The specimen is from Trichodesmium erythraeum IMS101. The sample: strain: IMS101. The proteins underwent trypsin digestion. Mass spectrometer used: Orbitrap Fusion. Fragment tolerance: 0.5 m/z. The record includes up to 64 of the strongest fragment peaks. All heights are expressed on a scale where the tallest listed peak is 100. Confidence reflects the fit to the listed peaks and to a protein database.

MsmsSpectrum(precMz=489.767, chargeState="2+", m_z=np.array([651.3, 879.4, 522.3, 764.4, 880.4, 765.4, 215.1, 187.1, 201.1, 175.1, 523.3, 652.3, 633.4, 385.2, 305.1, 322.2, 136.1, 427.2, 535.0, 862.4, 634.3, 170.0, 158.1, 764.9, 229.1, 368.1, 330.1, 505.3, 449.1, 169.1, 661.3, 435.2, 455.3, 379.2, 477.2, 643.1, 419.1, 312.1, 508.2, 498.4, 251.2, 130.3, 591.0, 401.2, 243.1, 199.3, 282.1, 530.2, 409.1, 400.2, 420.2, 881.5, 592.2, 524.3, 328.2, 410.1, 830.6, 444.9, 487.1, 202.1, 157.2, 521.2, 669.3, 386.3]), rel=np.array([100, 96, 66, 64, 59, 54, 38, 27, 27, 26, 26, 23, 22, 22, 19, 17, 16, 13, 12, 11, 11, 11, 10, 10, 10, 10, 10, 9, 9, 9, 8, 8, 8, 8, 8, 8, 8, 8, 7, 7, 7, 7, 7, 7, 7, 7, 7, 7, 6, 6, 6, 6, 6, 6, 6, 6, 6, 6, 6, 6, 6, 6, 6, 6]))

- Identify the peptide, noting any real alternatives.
  VDIESLFR
Estimated probability: 99%

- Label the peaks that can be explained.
  m/z 175.1: y1
m/z 322.2: y2
m/z 435.2: y3
m/z 522.3: y4
m/z 651.3: y5
m/z 764.4: y6
m/z 879.4: y7
m/z 215.1: b2
m/z 328.2: b3
m/z 157.2: y1-H2O
m/z 158.1: y1-NH3
m/z 305.1: y2-NH3
m/z 505.3: y4-NH3
m/z 633.4: y5-H2O
m/z 862.4: y7-NH3
m/z 187.1: a2
m/z 523.3: y4+i
m/z 652.3: y5+i
m/z 880.4: y7+i